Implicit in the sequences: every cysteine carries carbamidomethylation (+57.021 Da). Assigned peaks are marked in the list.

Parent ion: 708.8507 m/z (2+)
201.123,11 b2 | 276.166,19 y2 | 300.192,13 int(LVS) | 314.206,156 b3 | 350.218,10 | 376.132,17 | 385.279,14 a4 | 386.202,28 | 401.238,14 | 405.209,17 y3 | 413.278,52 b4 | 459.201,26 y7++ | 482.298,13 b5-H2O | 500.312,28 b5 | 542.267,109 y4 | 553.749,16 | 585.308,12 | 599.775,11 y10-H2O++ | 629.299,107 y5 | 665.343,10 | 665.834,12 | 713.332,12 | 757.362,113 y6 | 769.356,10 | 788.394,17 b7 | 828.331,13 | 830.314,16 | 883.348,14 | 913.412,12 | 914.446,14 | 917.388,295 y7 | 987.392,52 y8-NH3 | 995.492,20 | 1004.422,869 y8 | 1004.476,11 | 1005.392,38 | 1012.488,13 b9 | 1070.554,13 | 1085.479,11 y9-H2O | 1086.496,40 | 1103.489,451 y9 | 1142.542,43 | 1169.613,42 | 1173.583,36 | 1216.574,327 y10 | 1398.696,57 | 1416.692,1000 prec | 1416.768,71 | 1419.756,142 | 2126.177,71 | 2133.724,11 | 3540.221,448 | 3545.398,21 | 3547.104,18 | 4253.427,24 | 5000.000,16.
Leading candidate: SLLVSCQSHETR
Chance of being right: 50%
Other contenders: SILVSCQSHETR [50%]
These differ only by I and L, which have the same mass.
Neutral mass: 1415.687 Da

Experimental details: Source species: Adineta vaga. Recorded for this sample: material: whole animal soluble protein extract. The proteins had been digested by trypsin. Spectrometer: timsTOF Pro.